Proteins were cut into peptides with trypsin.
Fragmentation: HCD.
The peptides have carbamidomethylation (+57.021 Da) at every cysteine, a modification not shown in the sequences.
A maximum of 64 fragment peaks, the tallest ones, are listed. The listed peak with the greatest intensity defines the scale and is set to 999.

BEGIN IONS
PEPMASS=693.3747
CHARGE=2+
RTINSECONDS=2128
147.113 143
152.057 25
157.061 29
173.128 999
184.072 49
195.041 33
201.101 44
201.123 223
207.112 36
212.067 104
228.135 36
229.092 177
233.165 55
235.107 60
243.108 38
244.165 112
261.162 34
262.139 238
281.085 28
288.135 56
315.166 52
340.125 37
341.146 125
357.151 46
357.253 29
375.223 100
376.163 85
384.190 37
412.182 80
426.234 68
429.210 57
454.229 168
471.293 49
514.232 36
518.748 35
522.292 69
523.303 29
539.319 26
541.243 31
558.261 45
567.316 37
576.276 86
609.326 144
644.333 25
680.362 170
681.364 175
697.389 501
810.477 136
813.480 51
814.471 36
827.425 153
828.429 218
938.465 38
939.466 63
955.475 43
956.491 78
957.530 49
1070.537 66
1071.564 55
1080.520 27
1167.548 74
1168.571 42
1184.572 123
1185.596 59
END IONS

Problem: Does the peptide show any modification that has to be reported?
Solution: No, nothing to report.

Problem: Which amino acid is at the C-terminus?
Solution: Lysine, symbol K.

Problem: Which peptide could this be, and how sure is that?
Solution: {"SINNFIPENLPK": 0.99}

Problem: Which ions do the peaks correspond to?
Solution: 147.113 [y1]; 244.165 [y2]; 357.253 [y3]; 471.293 [y4]; 697.389 [y6]; 810.477 [y7]; 957.530 [y8]; 201.123 [b2]; 315.166 [b3]; 429.210 [b4]; 576.276 [b5]; 680.362 [y6-NH3]; 412.182 [b4-NH3]; 558.261 [b5-H2O]; 173.128 [a2]; 228.135 [int(IN)]; 229.092 [int(NN)]; 233.165 [int(FI-CO)]; 261.162 [int(FI)]; 341.146 [int(PEN)]; 376.163 [int(NNF)]; 454.229 [int(IPEN)]